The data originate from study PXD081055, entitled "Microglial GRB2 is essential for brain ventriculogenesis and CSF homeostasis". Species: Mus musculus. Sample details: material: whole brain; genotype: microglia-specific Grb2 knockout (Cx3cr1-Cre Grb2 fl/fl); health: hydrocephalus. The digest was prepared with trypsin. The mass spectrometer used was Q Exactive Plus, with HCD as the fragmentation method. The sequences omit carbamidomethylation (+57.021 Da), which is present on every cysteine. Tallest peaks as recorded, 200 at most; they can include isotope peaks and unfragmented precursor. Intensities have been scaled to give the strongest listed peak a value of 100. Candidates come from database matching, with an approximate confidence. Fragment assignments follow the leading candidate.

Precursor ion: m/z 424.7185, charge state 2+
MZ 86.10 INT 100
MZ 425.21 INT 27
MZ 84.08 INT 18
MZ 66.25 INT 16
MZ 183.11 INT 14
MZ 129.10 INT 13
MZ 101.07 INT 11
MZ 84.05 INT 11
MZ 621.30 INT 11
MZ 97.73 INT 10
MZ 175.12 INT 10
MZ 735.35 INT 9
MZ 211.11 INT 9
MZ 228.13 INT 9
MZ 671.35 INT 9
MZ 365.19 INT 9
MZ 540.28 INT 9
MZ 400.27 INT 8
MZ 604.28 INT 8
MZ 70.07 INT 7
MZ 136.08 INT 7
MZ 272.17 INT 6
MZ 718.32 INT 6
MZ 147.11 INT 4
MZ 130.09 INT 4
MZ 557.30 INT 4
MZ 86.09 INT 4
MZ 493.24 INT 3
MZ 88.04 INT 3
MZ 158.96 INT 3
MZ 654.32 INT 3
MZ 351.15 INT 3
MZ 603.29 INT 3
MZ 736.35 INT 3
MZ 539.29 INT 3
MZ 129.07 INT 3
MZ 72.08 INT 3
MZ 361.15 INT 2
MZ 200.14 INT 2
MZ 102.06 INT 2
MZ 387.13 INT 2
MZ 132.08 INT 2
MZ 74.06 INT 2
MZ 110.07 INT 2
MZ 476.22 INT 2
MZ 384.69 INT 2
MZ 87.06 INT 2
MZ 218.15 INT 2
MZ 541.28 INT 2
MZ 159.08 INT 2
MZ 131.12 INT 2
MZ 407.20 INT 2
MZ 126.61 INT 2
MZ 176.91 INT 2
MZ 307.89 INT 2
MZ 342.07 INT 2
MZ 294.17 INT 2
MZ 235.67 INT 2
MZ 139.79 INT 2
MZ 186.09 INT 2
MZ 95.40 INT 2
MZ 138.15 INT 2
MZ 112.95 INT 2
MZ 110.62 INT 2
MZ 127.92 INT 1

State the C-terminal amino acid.
Lysine, symbol K.

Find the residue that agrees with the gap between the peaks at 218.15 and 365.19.
A gap of 147.04 fits methionine (M) with oxidation, residue mass 147.04.

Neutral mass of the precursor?
It comes to 847.422 Da, via (m/z − 1.00728) × 2.

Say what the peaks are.
y1 +K	147.11
y2 +A	218.15
y3 +M[Oxidation]	365.19
y4 +Q	493.24
y5 +Q	621.30
y6 +N	735.35
b2 +LN	228.13
y1-H2O	129.10
y1-NH3	130.09
y4-NH3	476.22
y5-CH4SO	557.30
y5-NH3	604.28
y6-CH4SO	671.35
y6-NH3	718.32
b2-NH3	211.11
a2	200.14
immonium Q-NH3	84.05
immonium K-NH3	84.08
immonium L/I	86.10
immonium N	87.06
immonium Q	101.07
y6 isotope	736.35

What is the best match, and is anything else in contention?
{"LNQQM[Oxidation]AK": 0.99}